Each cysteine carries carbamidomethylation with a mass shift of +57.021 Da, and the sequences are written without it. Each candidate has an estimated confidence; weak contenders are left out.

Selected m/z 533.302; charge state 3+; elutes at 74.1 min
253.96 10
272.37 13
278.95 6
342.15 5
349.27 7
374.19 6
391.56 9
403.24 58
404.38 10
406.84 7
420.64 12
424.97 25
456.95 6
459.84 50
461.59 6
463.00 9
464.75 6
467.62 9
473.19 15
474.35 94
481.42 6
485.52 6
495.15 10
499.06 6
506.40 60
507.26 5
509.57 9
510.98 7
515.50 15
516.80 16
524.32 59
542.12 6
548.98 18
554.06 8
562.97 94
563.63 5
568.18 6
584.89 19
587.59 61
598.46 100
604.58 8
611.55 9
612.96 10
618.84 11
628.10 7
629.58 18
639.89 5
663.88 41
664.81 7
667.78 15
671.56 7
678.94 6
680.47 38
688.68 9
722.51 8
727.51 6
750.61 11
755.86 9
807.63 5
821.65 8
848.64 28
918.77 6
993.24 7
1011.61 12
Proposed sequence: IRVPDVPAYLAMPR
Conf.: 99%
Could also be: -
Mods: none | Elemental formula: C73H120N20O18S | Calculated mass: 1596.8810 Da | Intensity explained: 62% | Cleavages seen: 8 of 13 | Measured neutral mass: 1596.884 Da | Stretches of unproven order: I1-D5, P13-R14
Assigned peaks:
272.37 y2
403.24 y3
404.38 y3 M+1
424.97 b8^2
459.84 y8^2
474.35 y4
506.40 b9^2
509.57 y9^2
554.06 b10-H2O^2
562.97 b10^2
587.59 y5
598.46 b11^2
663.88 b12^2
680.47 b6
750.61 y6
821.65 y7
848.64 b8
918.77 y8
1011.61 b9

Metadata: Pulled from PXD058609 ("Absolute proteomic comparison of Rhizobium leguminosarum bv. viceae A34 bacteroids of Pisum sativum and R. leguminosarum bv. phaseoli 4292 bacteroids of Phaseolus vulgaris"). Experimental condition: material: root nodule bacteroids. Digestion: trypsin. The instrument was LTQ Orbitrap, and the fragmentation method was CID. The fragment scans are low resolution (about ±0.5 m/z).